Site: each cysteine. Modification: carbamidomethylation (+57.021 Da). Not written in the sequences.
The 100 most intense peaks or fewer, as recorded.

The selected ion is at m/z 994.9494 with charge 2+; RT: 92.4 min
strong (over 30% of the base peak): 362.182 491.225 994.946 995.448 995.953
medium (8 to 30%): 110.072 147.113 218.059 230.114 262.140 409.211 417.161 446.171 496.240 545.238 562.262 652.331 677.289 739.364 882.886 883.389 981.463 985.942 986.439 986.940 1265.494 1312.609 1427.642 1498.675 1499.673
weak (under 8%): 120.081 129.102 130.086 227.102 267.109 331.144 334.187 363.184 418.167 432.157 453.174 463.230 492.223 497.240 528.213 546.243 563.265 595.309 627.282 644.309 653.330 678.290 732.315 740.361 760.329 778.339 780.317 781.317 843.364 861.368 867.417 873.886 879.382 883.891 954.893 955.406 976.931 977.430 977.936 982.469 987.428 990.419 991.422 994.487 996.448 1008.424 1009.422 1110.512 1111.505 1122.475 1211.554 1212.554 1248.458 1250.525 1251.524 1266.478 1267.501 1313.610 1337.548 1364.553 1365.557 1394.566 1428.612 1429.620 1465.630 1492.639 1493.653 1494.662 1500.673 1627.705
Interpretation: (-17.03)-QIHEADTTENQSGVSFDK
Assignment confidence: 99%
Modifications: cyclisation to pyroglutamate on the N-terminus
Formula: C83H125N23O34
Source protein: Sodium/potassium-transporting ATPase subunit alpha-1 (ATP1A1, P05023)
Protein positions: 396-413
Organism: Homo sapiens
Order not fixed by the main ion series: Q1-I2
Ion assignments:
imm(H) 110.072
imm(F) 120.081
y1-H2O+ 129.102
y1-NH3+ 130.086
y1+ 147.113
y2+ 262.140
internal HE 267.109
a3+ 334.187
b3+ 362.182
b3+ isotope 363.184
y3+ 409.211
internal EADT 417.161
internal EADT isotope 418.167
internal HEAD 453.174
a4+ 463.230
b4+ 491.225
y4+ 496.240
y4+ isotope 497.240
b5-NH3+ 545.238
b5-NH3+ isotope 546.243
b5+ 562.262
b5+ isotope 563.265
y5+ 595.309
y6+ 652.331
y6+ isotope 653.330
b6+ 677.289
b6+ isotope 678.290
y7+ 739.364
y7+ isotope 740.361
b7-H2O+ 760.329
b7+ 778.339
b8-H2O+ 861.368
y8+ 867.417
y16-H2O++ 873.886
b8+ 879.382
y16++ 882.886
y16++ isotope 883.389
y16++ 2nd isotope 883.891
y9+ 981.463
y9+ isotope 982.469
precursor-H2O++ 985.942
precursor-NH3++ 986.439
precursor-NH3++ isotope 986.940
b9-H2O+ 990.419
b9-H2O+ isotope 991.422
precursor++ 994.946
precursor++ isotope 995.448
precursor++ 2nd isotope 995.953
precursor++ 3rd isotope 996.448
b9+ 1008.424
b9+ isotope 1009.422
y10+ 1110.512
y10+ isotope 1111.505
b10+ 1122.475
y11+ 1211.554
y11+ isotope 1212.554
b11+ 1250.525
b11+ isotope 1251.524
y12+ 1312.609
y12+ isotope 1313.610
b12+ 1337.548
b13+ 1394.566
y13+ 1427.642
b14+ 1493.653
b14+ isotope 1494.662
y14+ 1498.675
y14+ isotope 1499.673
y14+ 2nd isotope 1500.673
y15+ 1627.705

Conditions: Taxonomy: Homo sapiens. Conditions of this sample: material: colorectal tissue, microdissected cells (FFPE); clinical group: adenoma. Fragmentation was carried out by HCD.